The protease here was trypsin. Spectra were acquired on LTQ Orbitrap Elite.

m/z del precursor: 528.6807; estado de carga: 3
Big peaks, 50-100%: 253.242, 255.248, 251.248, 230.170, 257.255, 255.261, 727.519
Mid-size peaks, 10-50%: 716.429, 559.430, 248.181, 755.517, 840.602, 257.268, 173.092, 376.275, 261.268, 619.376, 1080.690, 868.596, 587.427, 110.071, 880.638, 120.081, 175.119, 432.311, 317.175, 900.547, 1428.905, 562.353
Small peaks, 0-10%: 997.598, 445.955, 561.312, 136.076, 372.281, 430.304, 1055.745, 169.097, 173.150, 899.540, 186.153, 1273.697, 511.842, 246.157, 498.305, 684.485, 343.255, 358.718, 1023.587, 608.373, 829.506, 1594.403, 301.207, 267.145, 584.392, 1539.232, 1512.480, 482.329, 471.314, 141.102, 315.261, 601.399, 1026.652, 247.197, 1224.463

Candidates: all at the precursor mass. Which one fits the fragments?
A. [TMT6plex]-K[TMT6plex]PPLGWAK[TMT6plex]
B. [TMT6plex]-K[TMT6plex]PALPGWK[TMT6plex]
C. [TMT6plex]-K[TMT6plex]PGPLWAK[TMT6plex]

Choice B ([TMT6plex]-K[TMT6plex]PALPGWK[TMT6plex]).

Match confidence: 0.99
Identified fragments:
230.17 whole tag
727.52 a(3)
716.43 y(4)
559.43 a(1)
755.52 b(3)
840.60 a(4)
376.28 y(1)
619.38 y(3)
868.60 b(4)
587.43 b(1)
900.55 y(6)
562.35 y(2)
997.60 y(7)
511.84 b(6)++
684.49 b(2)
358.72 y(4)++
829.51 y(5)